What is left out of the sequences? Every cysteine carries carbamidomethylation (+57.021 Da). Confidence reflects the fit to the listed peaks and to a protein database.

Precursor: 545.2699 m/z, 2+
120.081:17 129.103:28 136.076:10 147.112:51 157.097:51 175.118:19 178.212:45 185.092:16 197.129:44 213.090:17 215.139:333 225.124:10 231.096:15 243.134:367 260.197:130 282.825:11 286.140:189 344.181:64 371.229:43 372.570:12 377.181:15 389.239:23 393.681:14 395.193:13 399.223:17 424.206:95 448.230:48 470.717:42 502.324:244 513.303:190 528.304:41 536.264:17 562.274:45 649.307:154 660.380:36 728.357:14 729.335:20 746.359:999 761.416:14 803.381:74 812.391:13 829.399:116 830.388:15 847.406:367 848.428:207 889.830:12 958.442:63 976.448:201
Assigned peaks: 175.118 y1 | 448.230 y3 | 562.274 y4 | 649.307 y5 | 746.359 y6 | 847.406 y7 | 424.206 y7(2+) | 976.448 y8 | 243.134 b2 | 344.181 b3 | 729.335 y6-NH3 | 829.399 y7-H2O | 958.442 y8-H2O | 225.124 b2-H2O | 215.139 a2 | 536.264 p-H2O(2+) | 157.097 int. PS-CO | 185.092 int. PS | 231.096 int. ET | 286.140 int. TPS
Candidates:
  IETPSNWSR, probability 0.99
Modified residues: none; Monoisotopic mass: 1088.5251 Da; Mass error: +0.2 ppm; Matched intensity: 70%; Species: Trichoplusia ni; Order taken from the database: W7-S8

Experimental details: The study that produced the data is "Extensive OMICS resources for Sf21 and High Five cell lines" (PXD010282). The study's record names Spodoptera frugiperda and Trichoplusia ni. Sample conditions: strain: High Five; material: cells; extract: tryptic peptides, high pH reversed-phase prefractionated; method: MaxQuant Andromeda peak list, HCD FTMS. Protease for the digest: trypsin. Multiply charged fragments may be listed at their singly charged m/z, since the data were charge-deconvoluted.